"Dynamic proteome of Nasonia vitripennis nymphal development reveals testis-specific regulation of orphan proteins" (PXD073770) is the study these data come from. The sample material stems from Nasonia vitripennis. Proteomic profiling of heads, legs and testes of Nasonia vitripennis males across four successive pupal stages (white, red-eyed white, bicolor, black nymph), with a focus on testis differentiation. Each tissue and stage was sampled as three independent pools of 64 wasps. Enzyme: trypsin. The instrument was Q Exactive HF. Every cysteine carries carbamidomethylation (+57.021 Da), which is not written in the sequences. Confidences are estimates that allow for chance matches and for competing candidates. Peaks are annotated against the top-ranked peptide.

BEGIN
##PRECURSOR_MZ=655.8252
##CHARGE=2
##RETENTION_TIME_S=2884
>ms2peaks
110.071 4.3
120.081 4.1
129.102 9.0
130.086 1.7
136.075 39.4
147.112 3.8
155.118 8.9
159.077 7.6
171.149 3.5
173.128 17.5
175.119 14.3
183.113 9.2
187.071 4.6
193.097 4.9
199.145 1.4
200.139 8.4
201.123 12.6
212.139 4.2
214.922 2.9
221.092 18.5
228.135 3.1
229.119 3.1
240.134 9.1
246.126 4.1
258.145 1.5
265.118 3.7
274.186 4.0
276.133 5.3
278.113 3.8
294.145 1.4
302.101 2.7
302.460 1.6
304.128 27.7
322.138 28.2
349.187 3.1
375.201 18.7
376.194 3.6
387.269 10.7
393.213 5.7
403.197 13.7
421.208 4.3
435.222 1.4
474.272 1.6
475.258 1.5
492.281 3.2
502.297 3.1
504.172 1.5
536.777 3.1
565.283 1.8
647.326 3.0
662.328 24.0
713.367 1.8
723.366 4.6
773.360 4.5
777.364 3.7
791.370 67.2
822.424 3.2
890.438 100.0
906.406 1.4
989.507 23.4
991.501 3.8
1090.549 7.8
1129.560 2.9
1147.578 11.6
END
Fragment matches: [(175.119, "y1"), (274.186, "y2"), (387.269, "y3"), (502.297, "y4"), (662.328, "y5"), (791.370, "y6"), (890.438, "y7"), (989.507, "y8"), (1090.549, "y9"), (1147.578, "y10"), (221.092, "b2"), (322.138, "b3"), (421.208, "b4"), (773.360, "y6-H2O"), (536.777, "y9-H2O 2+"), (1129.560, "y10-H2O"), (565.283, "y10-H2O 2+"), (304.128, "b3-H2O"), (403.197, "b4-H2O"), (193.097, "a2"), (294.145, "a3"), (393.213, "a4"), (159.077, "GT internal"), (171.149, "VV-CO internal"), (173.128, "TV-CO internal"), (183.113, "TV-H2O internal"), (199.145, "VV internal"), (201.123, "TV internal"), (229.119, "VE internal"), (240.134, "GTV-H2O internal"), (258.145, "GTV internal"), (504.172, "VECD internal"), (136.075, "immonium Y")]
Proposed sequence: YGTVVECDIVR, very strong
Molecular formula: C56H91N15O19S | Precursor mass error: +1.7 ppm | Cleavages seen: 10 of 10 | Measured neutral mass: 1309.636 Da | Order not shown by the fragments: none